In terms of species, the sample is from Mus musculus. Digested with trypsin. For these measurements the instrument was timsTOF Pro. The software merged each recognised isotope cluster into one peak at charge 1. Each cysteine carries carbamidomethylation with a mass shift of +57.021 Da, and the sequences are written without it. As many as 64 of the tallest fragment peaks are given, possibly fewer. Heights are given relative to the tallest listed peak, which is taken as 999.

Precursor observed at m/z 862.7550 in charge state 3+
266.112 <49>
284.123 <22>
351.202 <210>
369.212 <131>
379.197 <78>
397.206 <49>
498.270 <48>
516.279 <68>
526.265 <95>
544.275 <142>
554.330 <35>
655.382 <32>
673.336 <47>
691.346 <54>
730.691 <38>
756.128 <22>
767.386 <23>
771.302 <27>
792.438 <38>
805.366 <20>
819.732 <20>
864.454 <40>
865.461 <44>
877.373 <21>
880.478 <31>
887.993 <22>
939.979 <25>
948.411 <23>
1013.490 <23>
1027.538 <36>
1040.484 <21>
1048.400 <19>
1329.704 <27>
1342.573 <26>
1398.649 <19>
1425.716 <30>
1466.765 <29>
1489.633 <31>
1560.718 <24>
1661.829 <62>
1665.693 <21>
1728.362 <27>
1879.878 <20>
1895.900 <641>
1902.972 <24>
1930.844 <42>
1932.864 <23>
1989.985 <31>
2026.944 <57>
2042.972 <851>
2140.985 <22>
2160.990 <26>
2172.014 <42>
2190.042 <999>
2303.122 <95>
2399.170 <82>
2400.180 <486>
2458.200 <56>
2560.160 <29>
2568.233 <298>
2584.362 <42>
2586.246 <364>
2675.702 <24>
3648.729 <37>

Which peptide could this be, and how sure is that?
EGPIFFGDEQHGFVFSHTFFIK
Conf.: near certain
Competing matches: none in contention

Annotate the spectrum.
266.112 [b3-18], 284.123 [b3], 369.212 [a4], 379.197 [b4-18], 397.206 [b4], 516.279 [a5], 526.265 [b5-18], 544.275 [b5], 554.330 [y4], 655.382 [y5], 673.336 [b6-18], 691.346 [b6], 792.438 [y6], 819.732 [y21^3], 1329.704 [y11], 1466.765 [y12], 1560.718 [b14], 1895.900 [y16], 2042.972 [y17], 2172.014 [y18-18], 2190.042 [y18], 2303.122 [y19], 2400.180 [y20], 2586.246 [prec]